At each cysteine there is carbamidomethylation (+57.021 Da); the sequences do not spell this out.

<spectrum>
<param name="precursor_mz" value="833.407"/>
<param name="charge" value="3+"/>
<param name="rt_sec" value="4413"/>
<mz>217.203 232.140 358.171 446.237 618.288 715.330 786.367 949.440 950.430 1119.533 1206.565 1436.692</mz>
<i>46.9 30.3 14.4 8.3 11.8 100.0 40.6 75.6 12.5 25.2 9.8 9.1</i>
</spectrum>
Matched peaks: y15++ 949.440 | b6 715.330 | b18++ 1119.533
Possible sequences:
1. EVCIVNYRLEAHYSVAWM[+15.9949]NK (prob. 0.60)
2. something unlisted (prob. 0.40)
Measured neutral mass: 2497.199 Da

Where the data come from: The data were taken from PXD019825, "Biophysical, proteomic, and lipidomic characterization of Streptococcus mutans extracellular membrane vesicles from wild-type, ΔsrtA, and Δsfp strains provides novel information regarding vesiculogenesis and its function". The sample material stems from Streptococcus mutans serotype C. The sample: material: cytoplasmic membrane; medium: Terleckyj defined medium; genotype: srtA deletion. Proteolytic enzyme: trypsin. Measurements were performed with Q Exactive HF as the instrument.